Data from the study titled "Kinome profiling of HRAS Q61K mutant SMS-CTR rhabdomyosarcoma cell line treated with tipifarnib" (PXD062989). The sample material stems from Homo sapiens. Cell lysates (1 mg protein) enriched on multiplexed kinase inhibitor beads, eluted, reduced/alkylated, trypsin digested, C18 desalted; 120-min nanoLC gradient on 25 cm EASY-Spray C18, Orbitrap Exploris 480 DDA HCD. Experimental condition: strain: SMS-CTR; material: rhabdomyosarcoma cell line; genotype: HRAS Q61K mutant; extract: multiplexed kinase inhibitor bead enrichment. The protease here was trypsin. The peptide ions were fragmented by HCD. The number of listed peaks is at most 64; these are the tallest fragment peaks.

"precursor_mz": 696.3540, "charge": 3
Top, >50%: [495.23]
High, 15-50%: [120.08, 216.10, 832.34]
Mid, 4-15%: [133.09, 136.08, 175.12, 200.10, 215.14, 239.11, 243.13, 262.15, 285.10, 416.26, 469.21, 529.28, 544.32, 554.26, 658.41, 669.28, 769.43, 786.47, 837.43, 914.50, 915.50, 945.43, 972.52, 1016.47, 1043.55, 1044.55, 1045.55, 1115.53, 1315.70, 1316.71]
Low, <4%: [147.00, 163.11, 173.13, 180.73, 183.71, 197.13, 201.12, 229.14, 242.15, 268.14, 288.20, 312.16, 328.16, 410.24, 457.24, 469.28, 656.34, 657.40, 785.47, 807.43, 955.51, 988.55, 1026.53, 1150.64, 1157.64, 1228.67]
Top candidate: AGPLAGGVTTFVALYDYESR
Confidence: 0.90
PTMs: none; Elemental formula: C95H143N23O30; Theoretical neutral mass: 2086.0371 Da; Precursor mass error: +1.5 ppm; Source protein: Proto-oncogene tyrosine-protein kinase Src (SRC, P12931); Residues the ladder does not order: A1-A5, G6-F11, Y17-E18
Peak annotations:
120.08	F immonium
136.08	Y immonium
175.12	y1
242.15	int(LAG)
262.15	y2
410.24	b5
554.26	y4
669.28	y5
807.43	b10-18
832.34	y6
945.43	y7
972.52	b11
1016.47	y8
1115.53	y9